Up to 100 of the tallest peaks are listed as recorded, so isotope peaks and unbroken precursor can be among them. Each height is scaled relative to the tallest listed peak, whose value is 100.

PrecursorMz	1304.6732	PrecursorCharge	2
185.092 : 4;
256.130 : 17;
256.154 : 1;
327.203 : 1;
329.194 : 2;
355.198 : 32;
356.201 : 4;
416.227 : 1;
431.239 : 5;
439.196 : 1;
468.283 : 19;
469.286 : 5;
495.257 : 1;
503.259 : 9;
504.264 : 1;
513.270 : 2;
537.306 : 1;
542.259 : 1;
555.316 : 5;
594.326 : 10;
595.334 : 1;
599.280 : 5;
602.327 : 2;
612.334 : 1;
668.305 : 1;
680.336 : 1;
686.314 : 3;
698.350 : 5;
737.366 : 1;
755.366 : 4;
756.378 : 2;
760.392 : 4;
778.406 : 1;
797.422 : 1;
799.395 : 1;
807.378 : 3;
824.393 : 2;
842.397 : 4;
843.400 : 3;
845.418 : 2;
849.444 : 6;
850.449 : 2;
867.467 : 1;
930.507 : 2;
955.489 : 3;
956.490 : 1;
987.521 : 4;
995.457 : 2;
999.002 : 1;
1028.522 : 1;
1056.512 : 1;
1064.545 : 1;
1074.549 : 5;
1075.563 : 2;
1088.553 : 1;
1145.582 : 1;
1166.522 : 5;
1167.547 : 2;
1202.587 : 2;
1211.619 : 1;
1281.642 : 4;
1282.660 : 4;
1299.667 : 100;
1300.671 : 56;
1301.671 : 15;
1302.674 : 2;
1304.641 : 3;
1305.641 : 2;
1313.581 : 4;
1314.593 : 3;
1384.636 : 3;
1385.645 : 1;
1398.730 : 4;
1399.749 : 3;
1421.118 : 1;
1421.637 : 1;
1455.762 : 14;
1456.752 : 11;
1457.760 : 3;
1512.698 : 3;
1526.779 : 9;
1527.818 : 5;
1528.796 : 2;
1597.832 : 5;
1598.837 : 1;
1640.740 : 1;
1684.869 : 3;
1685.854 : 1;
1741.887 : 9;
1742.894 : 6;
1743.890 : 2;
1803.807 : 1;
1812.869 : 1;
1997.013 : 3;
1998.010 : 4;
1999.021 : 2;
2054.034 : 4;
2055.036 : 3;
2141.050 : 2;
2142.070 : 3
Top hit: (+42.01)-AAAVLSGPSAGSAAGVPGGTGGLSAVSSGPR - 99%
Cleavages seen: 21 of 30; Protein match: Proline-, glutamic acid- and leucine-rich protein 1 (PELP1, Q8IZL8); Location: 2-32; Species: Homo sapiens
Marked peaks:
1299.667 → y15+
1300.671 → y15+ M+1
355.198 → b4+
468.283 → b5+
256.130 → b3+
1301.671 → y15+ M+2
1455.762 → y17+
594.326 → b7-H2O+
503.259 → y5+
1741.887 → y21+
1526.779 → y18+
849.444 → b10-H2O+
1742.894 → y21+ M+1
555.316 → b6+
1597.832 → y19+
469.286 → b5+ M+1
185.092 → b2+
1282.660 → y15-NH3+
760.392 → y8+
987.521 → y11+
1281.642 → y15-H2O+
1998.010 → y24+ M+1
2054.034 → y25+
1398.730 → y16+
356.201 → b4+ M+1
1997.013 → y24+
2055.036 → y25+ M+1
2142.070 → y26+ M+1
1684.869 → y20+
329.194 → y3+
850.449 → b10-H2O+ M+1
602.327 → y6+
2141.050 → y26+
1743.890 → y21+ M+2
930.507 → y10+
1302.674 → y15+ M+3
1999.021 → y24+ M+2
778.406 → b9-H2O+
1145.582 → y13+
537.306 → b6-H2O+
595.334 → b7-H2O+ M+1
612.334 → b7+
1598.837 → y19+ M+1
867.467 → b10+
999.002 → y24++
416.227 → y4+
504.264 → y5+ M+1
1064.545 → b13-H2O+
327.203 → a4+

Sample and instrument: Sample from Homo sapiens. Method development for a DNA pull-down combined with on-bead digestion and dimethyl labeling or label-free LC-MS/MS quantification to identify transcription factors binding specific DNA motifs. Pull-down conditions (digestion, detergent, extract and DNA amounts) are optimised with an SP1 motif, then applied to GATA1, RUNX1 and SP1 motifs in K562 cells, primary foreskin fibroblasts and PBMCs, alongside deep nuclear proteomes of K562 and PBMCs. Sample conditions: treatment: SP1 motif DNA; method: label-free; digestion: trypsin and LysC. Proteolysis was carried out with trypsin. Method used for fragmentation: HCD.